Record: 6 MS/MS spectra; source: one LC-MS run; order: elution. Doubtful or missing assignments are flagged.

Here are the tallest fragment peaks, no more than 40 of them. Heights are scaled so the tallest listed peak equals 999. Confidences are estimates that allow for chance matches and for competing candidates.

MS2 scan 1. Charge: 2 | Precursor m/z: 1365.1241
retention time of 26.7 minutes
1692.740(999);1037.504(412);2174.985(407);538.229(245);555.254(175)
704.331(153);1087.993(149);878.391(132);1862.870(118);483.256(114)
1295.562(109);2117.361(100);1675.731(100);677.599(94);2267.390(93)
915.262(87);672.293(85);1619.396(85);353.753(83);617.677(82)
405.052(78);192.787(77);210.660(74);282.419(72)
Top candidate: SGGANPAPGSAAVPVSNNTSN(+0.98)SSPSSSGNR (possible) / SGGANPAPGSAAVPVSNN(+0.98)TSNSSPSSSGNR (unlikely)
Peaks accounted for (first sequence):
483.256 → int(PGSAAV)
538.229 → b(7)-NH3
555.254 → b(7)
704.331 → y(7)
878.391 → y(9)
1037.504 → b(13)
1087.993 → y(23)^2+
1295.562 → y(13)
1675.731 → y(17)-NH3
1692.740 → y(17)
1862.870 → y(19)
2174.985 → y(23)

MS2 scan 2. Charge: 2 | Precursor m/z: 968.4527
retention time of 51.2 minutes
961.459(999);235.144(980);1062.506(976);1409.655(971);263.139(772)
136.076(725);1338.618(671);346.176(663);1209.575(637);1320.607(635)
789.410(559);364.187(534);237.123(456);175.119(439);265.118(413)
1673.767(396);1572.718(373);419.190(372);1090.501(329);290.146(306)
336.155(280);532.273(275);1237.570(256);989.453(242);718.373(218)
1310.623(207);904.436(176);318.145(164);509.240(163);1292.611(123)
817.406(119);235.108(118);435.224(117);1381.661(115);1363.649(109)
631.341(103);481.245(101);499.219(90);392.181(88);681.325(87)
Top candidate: YVTYATFT(+27.99)GDASVLEDR (possible) / YVTYAT(+27.99)FTGDASVLEDR (unlikely)
Peaks accounted for (first sequence):
136.076 → immonium Y
175.119 → y(1)
235.108 → int(YA)
235.144 → a(2)
237.123 → int(TY-CO)
263.139 → b(2)
265.118 → int(TY)
290.146 → y(2)
318.145 → int(TYA-H2O)
336.155 → int(TYA)
346.176 → b(3)-H2O
364.187 → b(3)
419.190 → y(3)
435.224 → int(VTYA)
509.240 → b(4)-H2O
532.273 → y(4)
631.341 → y(5)
681.325 → b(6)-H2O
718.373 → y(6)
789.410 → y(7)
904.436 → y(8)
961.459 → y(9)
1090.501 → y(10)
1237.570 → y(11)
1320.607 → y(12)-H2O
1338.618 → y(12)
1409.655 → y(13)
1572.718 → y(14)
1673.767 → y(15)

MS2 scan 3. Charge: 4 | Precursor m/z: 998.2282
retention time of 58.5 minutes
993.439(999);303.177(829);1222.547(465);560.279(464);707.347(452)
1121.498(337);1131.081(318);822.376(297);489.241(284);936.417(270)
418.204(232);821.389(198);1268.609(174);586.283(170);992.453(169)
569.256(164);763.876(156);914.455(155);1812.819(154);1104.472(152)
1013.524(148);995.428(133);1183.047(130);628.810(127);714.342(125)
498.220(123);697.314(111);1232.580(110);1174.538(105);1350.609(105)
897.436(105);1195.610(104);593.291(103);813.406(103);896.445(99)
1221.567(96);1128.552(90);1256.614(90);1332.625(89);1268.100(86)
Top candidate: ALTDNAQSLVN(+0.98)GAAQAVYNKFPYTTQTQGNN(+0.98)FAADQR (possible) / ALTDNAQSLVN(+0.98)GAAQAVYNKFPYTTQTQGN(+0.98)NFAADQR (possible)
Peaks accounted for (first sequence):
303.177 → y(2)
418.204 → y(3)
489.241 → y(4)
498.220 → b(5)-NH3
560.279 → y(5)
569.256 → b(6)-NH3
586.283 → b(6)
697.314 → b(7)-NH3
707.347 → y(6)
714.342 → b(7)
822.376 → y(7)
896.445 → b(9)-H2O
897.436 → b(9)-NH3
914.455 → b(9)
936.417 → y(8)
993.439 → y(9)
1013.524 → b(10)
1104.472 → y(10)-NH3
1121.498 → y(10)
1128.552 → b(11)
1174.538 → y(20)-NH3^2+
1183.047 → y(20)^2+
1222.547 → y(11)
1232.580 → y(21)^2+
1256.614 → b(13)
1268.100 → y(22)^2+
1268.609 → y(22)^2+ isotope
1350.609 → y(12)
1812.819 → y(16)

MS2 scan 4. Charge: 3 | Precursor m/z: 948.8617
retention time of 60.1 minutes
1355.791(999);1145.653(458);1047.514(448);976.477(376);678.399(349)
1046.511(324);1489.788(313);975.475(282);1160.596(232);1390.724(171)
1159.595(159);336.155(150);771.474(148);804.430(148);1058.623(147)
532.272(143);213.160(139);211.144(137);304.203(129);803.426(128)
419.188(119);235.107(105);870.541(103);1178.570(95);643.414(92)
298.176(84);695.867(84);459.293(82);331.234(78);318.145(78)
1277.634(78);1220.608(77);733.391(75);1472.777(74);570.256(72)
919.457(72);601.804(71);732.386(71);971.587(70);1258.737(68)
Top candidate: VLN(+0.98)GLKETYNSLGVPISSTVQAIQAIK (likely) / VLNGLKETYN(+0.98)SLGVPISSTVQAIQAIK (unlikely)
Peaks accounted for (first sequence):
211.144 → int(PI)
213.160 → b(2)
298.176 → int(PIS)
331.234 → y(3)
459.293 → y(4)
601.804 → b(11)-H2O^2+
643.414 → y(6)
678.399 → y(13)^2+
695.867 → b(13)^2+
771.474 → y(7)
870.541 → y(8)
971.587 → y(9)
1058.623 → y(10)
1145.653 → y(11)
1220.608 → b(11)
1258.737 → y(12)
1355.791 → y(13)
1390.724 → b(13)
1472.777 → b(14)-NH3
1489.788 → b(14)

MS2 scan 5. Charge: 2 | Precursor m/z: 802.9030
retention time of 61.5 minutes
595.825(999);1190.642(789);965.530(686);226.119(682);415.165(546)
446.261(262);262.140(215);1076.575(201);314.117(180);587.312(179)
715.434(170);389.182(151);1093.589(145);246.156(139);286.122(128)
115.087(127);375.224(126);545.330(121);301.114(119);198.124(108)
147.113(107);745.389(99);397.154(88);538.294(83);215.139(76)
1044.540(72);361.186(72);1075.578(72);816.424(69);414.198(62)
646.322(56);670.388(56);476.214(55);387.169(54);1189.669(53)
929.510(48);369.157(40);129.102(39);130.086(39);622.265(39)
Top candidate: C(+39.99)GLTPQYSGLVALDK (likely)
Peaks accounted for:
129.102 → y(1)-H2O
130.086 → y(1)-NH3
147.113 → y(1)
198.124 → int(PQ-CO)
215.139 → int(LT)
226.119 → int(PQ)
262.140 → y(2)
286.122 → a(3)
314.117 → b(3)
375.224 → y(3)
387.169 → a(4)
389.182 → int(PQY)
397.154 → b(4)-H2O
415.165 → b(4)
446.261 → y(4)
476.214 → int(PQYS)
538.294 → y(10)-H2O^2+
545.330 → y(5)
587.312 → y(11)-NH3^2+
595.825 → y(11)^2+
622.265 → b(6)-H2O
646.322 → int(PQYSGL)
715.434 → y(7)
965.530 → y(9)
1075.578 → y(10)-H2O
1093.589 → y(10)
1190.642 → y(11)

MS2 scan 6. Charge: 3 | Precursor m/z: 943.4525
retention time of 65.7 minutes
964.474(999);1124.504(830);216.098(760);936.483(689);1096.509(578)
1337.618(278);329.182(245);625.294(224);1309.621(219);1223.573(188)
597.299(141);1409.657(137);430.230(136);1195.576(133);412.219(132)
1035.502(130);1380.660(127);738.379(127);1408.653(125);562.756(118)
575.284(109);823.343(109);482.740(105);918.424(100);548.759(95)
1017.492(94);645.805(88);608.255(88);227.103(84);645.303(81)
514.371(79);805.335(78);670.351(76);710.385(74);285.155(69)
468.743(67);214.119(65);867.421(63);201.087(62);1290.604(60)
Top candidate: SQLTYDDIVNTGLANVC(+57.02)PEIS(+27.99)SFTR (unlikely) / SQLTYDDIVNTGLANVC(+57.02)PEISS(+27.99)FTR (unlikely) / SQLTYDDIVNTGLANVC(+57.02)PEISSFT(+27.99)R (unlikely)
Peaks accounted for (first sequence):
214.119 → int(VN)
216.098 → b(2)
227.103 → int(PE)
285.155 → int(ANV)
329.182 → b(3)
412.219 → b(4)-H2O
430.230 → b(4)
482.740 → y(8)^2+
562.756 → y(9)^2+
575.284 → b(5)-H2O
625.294 → y(5)
738.379 → y(6)
805.335 → b(7)-H2O
823.343 → b(7)
867.421 → y(7)
918.424 → b(8)-H2O
964.474 → y(8)
1017.492 → b(9)-H2O
1035.502 → b(9)
1124.504 → y(9)
1223.573 → y(10)
1337.618 → y(11)
1408.653 → y(12)
1409.657 → y(12) isotope

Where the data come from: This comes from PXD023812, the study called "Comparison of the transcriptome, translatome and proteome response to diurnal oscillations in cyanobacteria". Sample: Synechocystis sp. PCC 6803 substr. GT-I. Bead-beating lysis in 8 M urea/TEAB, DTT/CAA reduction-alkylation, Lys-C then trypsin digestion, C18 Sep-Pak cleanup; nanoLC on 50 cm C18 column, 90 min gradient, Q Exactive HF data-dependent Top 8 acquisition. Sample conditions: strain: PCC 6803 substrain GT-I; material: cells; medium: BG-11; setting: turbidostat photobioreactor, artificial day-night light regime, 7% CO2. Peptides were produced with trypsin as the protease. These are HCD spectra acquired on Q Exactive HF.